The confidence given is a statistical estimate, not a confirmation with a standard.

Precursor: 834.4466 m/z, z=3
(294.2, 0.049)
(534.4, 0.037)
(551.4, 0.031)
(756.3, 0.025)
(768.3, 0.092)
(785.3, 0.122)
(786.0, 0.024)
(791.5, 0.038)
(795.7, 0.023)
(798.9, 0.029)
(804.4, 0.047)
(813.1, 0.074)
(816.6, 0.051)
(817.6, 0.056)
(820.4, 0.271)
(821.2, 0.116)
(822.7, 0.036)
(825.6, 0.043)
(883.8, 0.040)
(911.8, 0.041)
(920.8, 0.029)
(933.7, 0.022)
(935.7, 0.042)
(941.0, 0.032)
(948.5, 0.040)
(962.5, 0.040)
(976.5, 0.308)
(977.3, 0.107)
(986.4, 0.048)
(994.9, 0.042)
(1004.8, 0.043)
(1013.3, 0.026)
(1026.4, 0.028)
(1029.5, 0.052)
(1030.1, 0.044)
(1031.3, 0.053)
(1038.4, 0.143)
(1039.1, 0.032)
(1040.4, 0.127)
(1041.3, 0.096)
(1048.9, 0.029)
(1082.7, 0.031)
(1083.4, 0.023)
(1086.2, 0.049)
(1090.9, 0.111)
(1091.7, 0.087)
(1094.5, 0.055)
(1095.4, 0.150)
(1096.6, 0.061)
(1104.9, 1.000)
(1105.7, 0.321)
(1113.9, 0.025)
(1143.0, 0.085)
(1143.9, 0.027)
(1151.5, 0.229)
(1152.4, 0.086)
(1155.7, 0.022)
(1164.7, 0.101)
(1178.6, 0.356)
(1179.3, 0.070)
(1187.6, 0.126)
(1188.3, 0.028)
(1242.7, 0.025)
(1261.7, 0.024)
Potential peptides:
1. TVILSTGARWRNVNVPGEQEFK | 90%
Explained intensity: 42%
Bonds covered: 8 of 21
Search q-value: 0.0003
Source protein: NADH dehydrogenase (ahpF, P42974)
Location: 309-330
Observed mass: 2500.318 Da
Order not fixed by the main ion series: T1-V2, S5-N14, V15-E18
What each peak is: {"y2+": 294.2, "y4+": 551.4, "y18++": 1038.4, "y19++": 1094.5, "y20++": 1151.5, "b14++": 785.3, "b18++": 976.5, "b19++": 1040.4, "b20++": 1104.9, "b21++": 1178.6}

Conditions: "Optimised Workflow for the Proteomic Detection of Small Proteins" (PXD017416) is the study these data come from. The origin of the sample is Bacillus subtilis subsp. subtilis str. 168. The sample: strain: 168 trp+; material: cells; extract: Lys-C digest; method: LTQ Orbitrap Elite, CID. Fragmentation | CID. MS2 resolution: low (0.5 m/z tolerance).